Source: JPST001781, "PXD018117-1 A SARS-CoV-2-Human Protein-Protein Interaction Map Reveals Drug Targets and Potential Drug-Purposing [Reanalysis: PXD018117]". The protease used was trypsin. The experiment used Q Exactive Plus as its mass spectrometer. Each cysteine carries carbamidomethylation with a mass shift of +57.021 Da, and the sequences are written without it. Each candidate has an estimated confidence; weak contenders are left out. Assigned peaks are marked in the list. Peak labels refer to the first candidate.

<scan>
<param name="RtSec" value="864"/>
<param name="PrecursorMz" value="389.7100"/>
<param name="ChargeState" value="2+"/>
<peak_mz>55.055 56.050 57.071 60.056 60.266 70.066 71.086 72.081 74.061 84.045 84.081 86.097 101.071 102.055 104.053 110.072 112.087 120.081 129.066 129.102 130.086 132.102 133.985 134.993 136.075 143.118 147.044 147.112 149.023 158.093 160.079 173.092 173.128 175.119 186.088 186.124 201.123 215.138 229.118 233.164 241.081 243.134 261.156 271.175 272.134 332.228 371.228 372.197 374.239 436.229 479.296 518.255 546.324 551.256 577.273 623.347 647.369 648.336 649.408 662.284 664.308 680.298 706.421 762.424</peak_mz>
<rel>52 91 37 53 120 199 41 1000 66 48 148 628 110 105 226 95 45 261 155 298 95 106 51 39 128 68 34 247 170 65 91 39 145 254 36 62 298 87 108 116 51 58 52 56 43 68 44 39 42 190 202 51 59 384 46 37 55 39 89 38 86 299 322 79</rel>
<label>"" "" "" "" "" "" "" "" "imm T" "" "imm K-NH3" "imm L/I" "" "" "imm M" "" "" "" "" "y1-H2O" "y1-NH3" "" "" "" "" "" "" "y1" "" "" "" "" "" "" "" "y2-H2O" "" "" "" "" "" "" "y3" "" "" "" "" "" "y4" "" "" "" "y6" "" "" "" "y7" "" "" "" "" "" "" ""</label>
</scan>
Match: MTATIGGK
Match confidence: secure
Modified residues: none
Calculated monoisotopic mass: 777.4055 Da
Explained intensity: 23%
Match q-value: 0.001
Order not shown by the fragments: A3-T4